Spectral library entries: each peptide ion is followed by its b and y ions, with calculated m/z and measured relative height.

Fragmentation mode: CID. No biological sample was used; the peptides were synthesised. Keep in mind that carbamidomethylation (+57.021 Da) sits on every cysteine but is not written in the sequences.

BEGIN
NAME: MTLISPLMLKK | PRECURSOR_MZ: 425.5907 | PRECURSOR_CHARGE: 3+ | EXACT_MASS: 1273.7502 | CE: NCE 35
mz[1042.67]=1 <y9>
mz[1000.56]=1 <b9>
mz[929.59]=1 <y8>
mz[887.47]=1 <b8>
mz[816.50]=5 <y7>
mz[756.43]=1 <b7>
mz[729.47]=3 <y6>
mz[643.35]=1 <b6>
mz[632.42]=1 <y5>
mz[572.36]=86 <y10 2+>
mz[546.30]=1 <b5>
mz[521.84]=100 <y9 2+>
mz[519.33]=6 <y4>
mz[465.30]=21 <y8 2+>
mz[459.26]=1 <b4>
mz[408.75]=10 <y7 2+>
mz[388.29]=3 <y3>
mz[365.24]=5 <y6 2+>
mz[346.18]=2 <b3>
mz[316.71]=1 <y5 2+>
mz[275.21]=1 <y2>
mz[260.17]=1 <y4 2+>
mz[233.10]=20 <b2>
mz[194.65]=1 <y3 2+>
mz[147.11]=1 <y1>
END

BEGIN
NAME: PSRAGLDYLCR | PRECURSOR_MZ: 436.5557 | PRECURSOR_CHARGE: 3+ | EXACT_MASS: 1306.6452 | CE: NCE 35
mz[973.51]=1 <b9>
mz[967.47]=1 <y8>
mz[896.43]=1 <y7>
mz[860.43]=12 <b8>
mz[839.41]=1 <y6>
mz[726.32]=22 <y5>
mz[697.36]=32 <b7>
mz[611.30]=76 <y4>
mz[605.80]=93 <y10 2+>
mz[582.34]=26 <b6>
mz[567.27]=3 <b10 2+>
mz[562.29]=14 <y9 2+>
mz[487.26]=5 <b9 2+>
mz[484.24]=1 <y8 2+>
mz[469.25]=6 <b5>
mz[448.23]=83 <y3>
mz[430.72]=54 <b8 2+>
mz[420.21]=1 <y6 2+>
mz[412.23]=2 <b4>
mz[363.67]=4 <y5 2+>
mz[349.19]=100 <b7 2+>
mz[341.19]=4 <b3>
mz[335.15]=73 <y2>
mz[306.15]=18 <y4 2+>
mz[291.67]=10 <b6 2+>
mz[235.13]=2 <b5 2+>
mz[224.62]=8 <y3 2+>
mz[206.62]=1 <b4 2+>
mz[185.09]=2 <b2>
mz[175.12]=6 <y1>
mz[171.10]=1 <b3 2+>
mz[168.08]=1 <y2 2+>
END

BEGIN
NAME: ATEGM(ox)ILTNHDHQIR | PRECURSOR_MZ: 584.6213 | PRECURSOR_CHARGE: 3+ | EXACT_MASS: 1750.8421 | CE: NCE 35
mz[1246.67]=1 <y10>
mz[1199.54]=1 <b11>
mz[1133.58]=1 <y9>
mz[1084.51]=1 <b10>
mz[1020.50]=1 <y8>
mz[947.45]=1 <b9>
mz[919.45]=1 <y7>
mz[840.91]=4 <y14 2+>
mz[833.41]=1 <b8>
mz[805.41]=1 <y6>
mz[790.39]=100 <y13 2+>
mz[732.36]=3 <b7>
mz[725.86]=68 <y12 2+>
mz[697.35]=11 <y11 2+>
mz[668.80]=3 <b12 2+>
mz[668.35]=3 <y5>
mz[623.84]=18 <y10 2+>
mz[619.28]=2 <b6>
mz[600.27]=1 <b11 2+>
mz[567.29]=23 <y9 2+>
mz[553.32]=9 <y4>
mz[542.76]=3 <b10 2+>
mz[506.19]=3 <b5>
mz[460.23]=4 <y7 2+>
mz[416.26]=1 <y3>
mz[403.21]=2 <y6 2+>
mz[359.16]=1 <b4>
mz[334.68]=1 <y5 2+>
mz[302.13]=1 <b3>
mz[288.20]=1 <y2>
mz[277.16]=1 <y4 2+>
mz[175.12]=1 <y1>
mz[173.09]=2 <b2>
END

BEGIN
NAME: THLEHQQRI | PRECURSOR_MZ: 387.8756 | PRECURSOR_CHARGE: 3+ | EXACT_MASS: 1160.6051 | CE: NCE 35
mz[874.42]=1 <b7>
mz[810.42]=1 <y6>
mz[746.36]=1 <b6>
mz[681.38]=3 <y5>
mz[618.30]=8 <b5>
mz[544.32]=22 <y4>
mz[530.79]=12 <y8 2+>
mz[481.24]=5 <b4>
mz[462.26]=100 <y7 2+>
mz[437.71]=1 <b7 2+>
mz[416.26]=16 <y3>
mz[405.71]=11 <y6 2+>
mz[373.68]=15 <b6 2+>
mz[352.20]=7 <b3>
mz[341.19]=25 <y5 2+>
mz[309.65]=22 <b5 2+>
mz[288.20]=3 <y2>
mz[272.66]=8 <y4 2+>
mz[241.12]=3 <b4 2+>
mz[239.11]=35 <b2>
mz[132.10]=1 <y1>
END

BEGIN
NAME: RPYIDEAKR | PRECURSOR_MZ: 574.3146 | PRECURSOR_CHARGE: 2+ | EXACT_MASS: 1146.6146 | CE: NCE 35
mz[991.52]=34 <y8>
mz[973.51]=63 <b8>
mz[894.47]=11 <y7>
mz[845.42]=7 <b7>
mz[774.38]=26 <b6>
mz[731.40]=4 <y6>
mz[645.34]=100 <b5>
mz[618.32]=5 <y5>
mz[530.31]=5 <b4>
mz[503.29]=99 <y4>
mz[496.26]=10 <y8 2+>
mz[487.26]=3 <b8 2+>
mz[447.74]=1 <y7 2+>
mz[423.21]=1 <b7 2+>
mz[417.22]=1 <b3>
mz[374.25]=28 <y3>
mz[366.21]=1 <y6 2+>
mz[323.17]=1 <b5 2+>
mz[309.66]=1 <y5 2+>
mz[303.21]=1 <y2>
mz[265.66]=1 <b4 2+>
mz[254.16]=11 <b2>
mz[252.15]=1 <y4 2+>
mz[175.12]=22 <y1>
END

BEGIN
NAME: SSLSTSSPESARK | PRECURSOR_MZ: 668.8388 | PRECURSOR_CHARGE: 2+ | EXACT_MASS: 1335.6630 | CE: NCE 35
mz[1190.56]=8 <b12>
mz[1162.61]=4 <y11>
mz[1049.52]=36 <y10>
mz[1034.46]=1 <b11>
mz[963.43]=19 <b10>
mz[962.49]=42 <y9>
mz[876.39]=3 <b9>
mz[861.44]=71 <y8>
mz[774.41]=57 <y7>
mz[747.35]=1 <b8>
mz[687.38]=100 <y6>
mz[625.32]=9 <y12 2+>
mz[595.79]=1 <b12 2+>
mz[590.33]=4 <y5>
mz[581.81]=31 <y11 2+>
mz[525.26]=44 <y10 2+>
mz[481.75]=13 <y9 2+>
mz[476.24]=2 <b5>
mz[461.28]=21 <y4>
mz[431.22]=4 <y8 2+>
mz[387.71]=2 <y7 2+>
mz[375.19]=6 <b4>
mz[374.25]=4 <y3>
mz[344.19]=3 <y6 2+>
mz[303.21]=3 <y2>
mz[288.16]=3 <b3>
END

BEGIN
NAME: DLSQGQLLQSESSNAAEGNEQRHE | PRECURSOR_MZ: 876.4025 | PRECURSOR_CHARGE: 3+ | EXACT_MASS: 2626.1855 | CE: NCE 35
mz[1815.84]=1 <b18>
mz[1758.81]=1 <b17>
mz[1644.68]=1 <y15>
mz[1629.77]=1 <b16>
mz[1558.73]=1 <b15>
mz[1557.65]=1 <y14>
mz[1487.70]=1 <b14>
mz[1428.61]=1 <y13>
mz[1373.65]=1 <b13>
mz[1341.58]=1 <y12>
mz[1286.62]=1 <b12>
mz[1256.59]=1 <y23 2+>
mz[1254.55]=1 <y11>
mz[1240.57]=1 <b23 2+>
mz[1200.04]=35 <y22 2+>
mz[1156.53]=18 <y21 2+>
mz[1140.50]=3 <y10>
mz[1092.50]=100 <y20 2+>
mz[1070.55]=3 <b10>
mz[1069.47]=3 <y9>
mz[1063.99]=24 <y19 2+>
mz[999.96]=55 <y18 2+>
mz[998.43]=4 <y8>
mz[983.52]=5 <b9>
mz[943.42]=69 <y17 2+>
mz[886.88]=20 <y16 2+>
mz[869.39]=2 <y7>
mz[855.46]=15 <b8>
mz[822.85]=49 <y15 2+>
mz[812.36]=5 <y6>
mz[779.33]=11 <y14 2+>
mz[742.37]=8 <b7>
mz[714.81]=9 <y13 2+>
mz[698.32]=4 <y5>
mz[671.29]=4 <y12 2+>
mz[629.29]=5 <b6>
mz[627.78]=5 <y11 2+>
mz[569.28]=2 <y4>
mz[535.24]=2 <y9 2+>
mz[501.23]=3 <b5>
mz[499.72]=2 <y8 2+>
mz[444.21]=2 <b4>
mz[441.22]=1 <y3>
mz[435.20]=3 <y7 2+>
mz[316.15]=2 <b3>
mz[285.14]=1 <y4 2+>
mz[285.12]=1 <y2>
END

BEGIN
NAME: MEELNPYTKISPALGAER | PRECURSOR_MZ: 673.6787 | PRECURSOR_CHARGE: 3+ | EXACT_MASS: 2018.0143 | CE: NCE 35
mz[1474.72]=1 <b13>
mz[1306.63]=15 <b11>
mz[1219.60]=8 <b10>
mz[1142.65]=2 <y11>
mz[1106.52]=10 <b9>
mz[1041.61]=1 <y10>
mz[978.42]=6 <b8>
mz[944.49]=22 <y17 2+>
mz[913.51]=5 <y9>
mz[879.97]=37 <y16 2+>
mz[877.38]=2 <b7>
mz[858.44]=5 <b16 2+>
mz[822.92]=10 <b15 2+>
mz[815.45]=10 <y15 2+>
mz[800.43]=46 <y8>
mz[794.41]=51 <b14 2+>
mz[737.87]=12 <b13 2+>
mz[714.31]=28 <b6>
mz[713.39]=100 <y7>
mz[702.35]=43 <b12 2+>
mz[701.89]=43 <y13 2+>
mz[653.82]=92 <b11 2+>
mz[617.26]=24 <b5>
mz[616.34]=19 <y6>
mz[610.30]=39 <b10 2+>
mz[553.76]=15 <b9 2+>
mz[545.30]=22 <y5>
mz[521.31]=3 <y10 2+>
mz[503.22]=8 <b4>
mz[457.26]=2 <y9 2+>
mz[432.22]=44 <y4>
mz[400.72]=14 <y8 2+>
mz[390.13]=4 <b3>
mz[375.20]=6 <y3>
mz[357.20]=34 <y7 2+>
mz[304.16]=1 <y2>
mz[273.16]=1 <y5 2+>
mz[261.09]=6 <b2>
END

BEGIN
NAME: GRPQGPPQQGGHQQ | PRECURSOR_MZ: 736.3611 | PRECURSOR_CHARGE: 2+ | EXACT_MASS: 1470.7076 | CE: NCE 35
mz[1325.65]=1 <b13>
mz[1258.59]=17 <y12>
mz[1197.59]=18 <b12>
mz[1161.54]=1 <y11>
mz[1060.53]=10 <b11>
mz[1033.48]=8 <y10>
mz[1003.51]=6 <b10>
mz[976.46]=8 <y9>
mz[946.49]=14 <b9>
mz[879.41]=2 <y8>
mz[818.43]=10 <b8>
mz[782.35]=1 <y7>
mz[707.85]=1 <y13 2+>
mz[690.37]=2 <b7>
mz[663.33]=100 <b13 2+>
mz[654.30]=14 <y6>
mz[629.80]=3 <y12 2+>
mz[599.30]=14 <b12 2+>
mz[593.32]=3 <b6>
mz[581.27]=1 <y11 2+>
mz[530.77]=1 <b11 2+>
mz[526.24]=7 <y5>
mz[502.26]=1 <b10 2+>
mz[496.26]=6 <b5>
mz[488.73]=1 <y9 2+>
mz[469.22]=2 <y4>
mz[440.21]=1 <y8 2+>
mz[439.24]=6 <b4>
mz[412.19]=4 <y3>
mz[409.72]=1 <b8 2+>
mz[311.18]=1 <b3>
mz[275.14]=2 <y2>
mz[214.13]=2 <b2>
END

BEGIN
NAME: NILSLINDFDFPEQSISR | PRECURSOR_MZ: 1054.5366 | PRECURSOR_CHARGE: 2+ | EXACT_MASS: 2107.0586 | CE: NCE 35
mz[1933.95]=2 <b17>
mz[1880.94]=1 <y16>
mz[1846.92]=5 <b16>
mz[1767.85]=6 <y15>
mz[1733.84]=2 <b15>
mz[1680.82]=4 <y14>
mz[1646.81]=5 <b14>
mz[1567.74]=17 <y13>
mz[1518.75]=2 <b13>
mz[1454.65]=39 <y12>
mz[1389.70]=1 <b12>
mz[1340.61]=15 <y11>
mz[1292.65]=42 <b11>
mz[1225.58]=15 <y10>
mz[1145.58]=21 <b10>
mz[1078.52]=21 <y9>
mz[1030.56]=10 <b9>
mz[997.52]=1 <y17 2+>
mz[963.49]=33 <y8>
mz[940.97]=6 <y16 2+>
mz[884.43]=4 <y15 2+>
mz[883.49]=8 <b8>
mz[816.42]=100 <y7>
mz[784.37]=3 <y13 2+>
mz[768.46]=4 <b7>
mz[727.83]=1 <y12 2+>
mz[719.37]=2 <y6>
mz[654.42]=9 <b6>
mz[613.30]=1 <y10 2+>
mz[590.33]=5 <y5>
mz[541.33]=2 <b5>
mz[462.27]=6 <y4>
mz[428.25]=2 <b4>
mz[375.24]=1 <y3>
mz[341.22]=2 <b3>
END

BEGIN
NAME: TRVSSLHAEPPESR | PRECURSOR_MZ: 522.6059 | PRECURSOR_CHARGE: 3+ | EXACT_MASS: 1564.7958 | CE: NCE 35
mz[1078.56]=1 <b10>
mz[981.51]=15 <b9>
mz[922.44]=1 <y8>
mz[852.47]=2 <b8>
mz[785.38]=33 <y7>
mz[781.43]=8 <b7>
mz[732.88]=1 <y13 2+>
mz[714.34]=26 <y6>
mz[696.35]=5 <b13 2+>
mz[654.83]=2 <y12 2+>
mz[652.83]=32 <b12 2+>
mz[644.37]=45 <b6>
mz[605.30]=1 <y11 2+>
mz[588.31]=2 <b11 2+>
mz[585.30]=100 <y5>
mz[561.78]=1 <y10 2+>
mz[539.79]=7 <b10 2+>
mz[531.29]=2 <b5>
mz[518.26]=1 <y9 2+>
mz[491.26]=74 <b9 2+>
mz[488.25]=11 <y4>
mz[461.72]=13 <y8 2+>
mz[444.26]=1 <b4>
mz[426.74]=36 <b8 2+>
mz[393.19]=1 <y7 2+>
mz[391.22]=51 <b7 2+>
mz[391.19]=51 <y3>
mz[357.22]=1 <b3>
mz[322.69]=1 <b6 2+>
mz[293.15]=18 <y5 2+>
mz[266.15]=1 <b5 2+>
mz[262.15]=22 <y2>
mz[258.16]=1 <b2>
mz[244.63]=2 <y4 2+>
mz[222.63]=1 <b4 2+>
mz[196.10]=1 <y3 2+>
mz[179.12]=1 <b3 2+>
mz[175.12]=1 <y1>
END